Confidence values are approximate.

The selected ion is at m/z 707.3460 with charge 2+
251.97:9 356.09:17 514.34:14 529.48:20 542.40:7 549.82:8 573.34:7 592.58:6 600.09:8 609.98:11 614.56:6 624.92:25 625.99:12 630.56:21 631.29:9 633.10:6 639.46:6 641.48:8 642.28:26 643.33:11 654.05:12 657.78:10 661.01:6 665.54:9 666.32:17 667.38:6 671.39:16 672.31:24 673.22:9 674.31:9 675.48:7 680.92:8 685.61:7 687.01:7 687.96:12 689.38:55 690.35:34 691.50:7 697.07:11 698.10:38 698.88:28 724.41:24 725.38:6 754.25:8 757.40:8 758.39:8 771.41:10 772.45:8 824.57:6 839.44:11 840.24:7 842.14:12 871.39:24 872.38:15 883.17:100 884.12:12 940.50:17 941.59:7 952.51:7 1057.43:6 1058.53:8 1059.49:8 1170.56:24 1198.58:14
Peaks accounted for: 514.34 is y5 | 672.31 is b6-H2O | 698.10 is parent-H2O++ | 724.41 is y7 | 725.38 is y7 13C | 839.44 is y8 | 940.50 is y9 | 941.59 is y9 13C | 1170.56 is b11 | 1198.58 is y11
Top hit: SQEETDPLGNVPK
Confidence: 99%
Modified residues: none | Elemental formula: C59H96N16O24 | Share of listed intensity explained: 20% | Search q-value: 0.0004 | Observed mass: 1412.677 Da

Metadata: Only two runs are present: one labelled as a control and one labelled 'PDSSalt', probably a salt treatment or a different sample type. Proteins were subjected to digestion with trypsin. Precursors were fragmented using CID. Expect fragment mass errors of up to 0.5 m/z.